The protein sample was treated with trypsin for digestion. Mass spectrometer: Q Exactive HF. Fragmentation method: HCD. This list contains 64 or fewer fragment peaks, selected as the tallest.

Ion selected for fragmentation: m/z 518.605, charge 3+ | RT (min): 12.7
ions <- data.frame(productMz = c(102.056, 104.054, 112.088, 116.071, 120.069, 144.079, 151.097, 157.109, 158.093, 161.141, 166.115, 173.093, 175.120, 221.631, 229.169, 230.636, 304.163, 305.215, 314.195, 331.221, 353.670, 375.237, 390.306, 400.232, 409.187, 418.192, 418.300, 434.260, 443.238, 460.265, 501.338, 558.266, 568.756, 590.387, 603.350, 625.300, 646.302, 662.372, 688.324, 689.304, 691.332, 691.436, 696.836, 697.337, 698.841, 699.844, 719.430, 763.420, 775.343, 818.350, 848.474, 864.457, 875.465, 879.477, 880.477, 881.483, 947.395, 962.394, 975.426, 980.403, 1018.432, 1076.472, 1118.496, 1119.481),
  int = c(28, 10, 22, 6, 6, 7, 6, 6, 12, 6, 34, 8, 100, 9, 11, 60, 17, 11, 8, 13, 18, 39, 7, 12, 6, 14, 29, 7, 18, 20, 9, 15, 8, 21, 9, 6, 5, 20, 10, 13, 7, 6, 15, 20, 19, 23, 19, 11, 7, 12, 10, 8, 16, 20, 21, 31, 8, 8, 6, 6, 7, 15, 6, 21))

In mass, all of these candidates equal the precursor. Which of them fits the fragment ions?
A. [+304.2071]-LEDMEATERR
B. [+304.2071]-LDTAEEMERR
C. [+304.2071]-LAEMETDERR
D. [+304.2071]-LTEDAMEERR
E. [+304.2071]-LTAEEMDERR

E
b and y ions matched to peaks: 8 for A, 7 for B, 7 for C, 8 for D and 12 for E.

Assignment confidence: 99%
Identified fragments:
m/z 175.120: y_1
m/z 331.221: y_2
m/z 166.115: y_2²⁺
m/z 460.265: y_3
m/z 230.636: y_3²⁺
m/z 353.670: y_5²⁺
m/z 418.192: y_6²⁺
m/z 568.756: y_9²⁺
m/z 418.300: b_1
m/z 590.387: b_3
m/z 719.430: b_4
m/z 848.474: b_5
m/z 157.109: y_1-H2O
m/z 158.093: y_1-NH3
m/z 314.195: y_2-NH3
m/z 443.238: y_3-NH3
m/z 221.631: y_3-H2O²⁺
m/z 558.266: y_4-NH3
m/z 688.324: y_5-H2O
m/z 689.304: y_5-NH3
m/z 818.350: y_6-NH3
m/z 409.187: y_6-H2O²⁺
m/z 947.395: y_7-NH3
m/z 1018.432: y_8-NH3
m/z 1118.496: y_9-H2O
m/z 1119.481: y_9-NH3
m/z 501.338: b_2-H2O
m/z 390.306: a_1
m/z 691.436: a_4
m/z 173.093: int TA
m/z 102.056: immonium E
m/z 104.054: immonium M
m/z 112.088: immonium R-NH3
m/z 305.215: tag ion